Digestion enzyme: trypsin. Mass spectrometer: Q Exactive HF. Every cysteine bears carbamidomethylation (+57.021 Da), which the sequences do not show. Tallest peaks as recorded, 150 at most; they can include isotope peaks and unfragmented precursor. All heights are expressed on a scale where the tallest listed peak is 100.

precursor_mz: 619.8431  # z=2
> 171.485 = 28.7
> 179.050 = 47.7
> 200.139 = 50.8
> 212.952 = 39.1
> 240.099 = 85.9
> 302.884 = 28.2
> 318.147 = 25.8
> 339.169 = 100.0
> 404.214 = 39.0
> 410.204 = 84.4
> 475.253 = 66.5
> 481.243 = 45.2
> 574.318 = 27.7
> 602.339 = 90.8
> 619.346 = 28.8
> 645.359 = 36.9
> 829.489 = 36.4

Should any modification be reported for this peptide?
Affirmative: cyclisation to pyroglutamate on the N-terminus.

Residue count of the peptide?
A total of 13 residues.

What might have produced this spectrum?
- (pyro)-QQVAALAVAGAEK [very strong, 99%]

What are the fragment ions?
240.099 b2, 339.169 b3, 404.214 y4, 410.204 b4, 475.253 y5, 481.243 b5, 574.318 y6, 645.359 y7, 829.489 y9

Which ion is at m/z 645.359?
m/z 645.359 is assigned as y7, that is, the last 7 residues (AVAGAEK), charge 1+.